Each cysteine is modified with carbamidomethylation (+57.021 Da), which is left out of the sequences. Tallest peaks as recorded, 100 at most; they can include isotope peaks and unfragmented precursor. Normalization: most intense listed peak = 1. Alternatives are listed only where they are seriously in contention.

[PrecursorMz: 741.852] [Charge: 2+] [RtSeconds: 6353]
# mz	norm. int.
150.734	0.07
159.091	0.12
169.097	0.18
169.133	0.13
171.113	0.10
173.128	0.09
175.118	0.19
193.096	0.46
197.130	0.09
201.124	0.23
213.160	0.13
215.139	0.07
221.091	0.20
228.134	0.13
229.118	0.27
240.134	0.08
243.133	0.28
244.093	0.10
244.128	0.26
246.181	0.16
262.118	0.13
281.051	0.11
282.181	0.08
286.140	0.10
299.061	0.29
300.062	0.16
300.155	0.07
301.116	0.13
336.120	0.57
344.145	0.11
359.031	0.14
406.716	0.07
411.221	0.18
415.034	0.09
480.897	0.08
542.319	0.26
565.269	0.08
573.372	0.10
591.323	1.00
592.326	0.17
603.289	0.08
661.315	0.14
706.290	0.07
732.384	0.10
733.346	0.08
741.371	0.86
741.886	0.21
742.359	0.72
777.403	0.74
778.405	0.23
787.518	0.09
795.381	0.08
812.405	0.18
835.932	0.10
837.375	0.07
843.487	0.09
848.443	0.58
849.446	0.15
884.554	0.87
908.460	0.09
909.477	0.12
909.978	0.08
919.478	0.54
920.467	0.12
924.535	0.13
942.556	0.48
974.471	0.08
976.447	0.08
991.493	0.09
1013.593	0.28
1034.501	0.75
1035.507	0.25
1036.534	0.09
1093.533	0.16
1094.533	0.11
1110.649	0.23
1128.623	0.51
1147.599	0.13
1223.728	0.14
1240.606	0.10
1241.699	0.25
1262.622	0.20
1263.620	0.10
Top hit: GYDLDAAWPTFAR (confidence 99%)
PTMs: none; Calculated monoisotopic mass: 1481.6939 Da; Matched intensity: 37%; Backbone bonds with an ion: 8 of 12; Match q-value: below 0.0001; Neutral mass: 1481.689 Da
Peak identities:
159.091	immonium W
175.118	y1
193.096	a2
221.091	b2
300.155	int LDA
336.120	b3
344.145	int DLD
591.323	y5
592.326	y5 M+1
733.346	prec-NH3++
777.403	y6
778.405	y6 M+1
848.443	y7
849.446	y7 M+1
919.478	y8
1034.501	y9
1035.507	y9 M+1
1147.599	y10
1262.622	y11
1263.620	y11 M+1

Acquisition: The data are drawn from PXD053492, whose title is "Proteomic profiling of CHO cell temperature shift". This one is from Cricetulus griseus. Recorded for this sample: strain: CHO-K1 (monoclonal antibody producing); material: cells; medium: SFM-II; treatment: 37 °C (no shift). Proteolysis was carried out with trypsin. The mass spectrometer used was Orbitrap Eclipse, with HCD as the fragmentation method.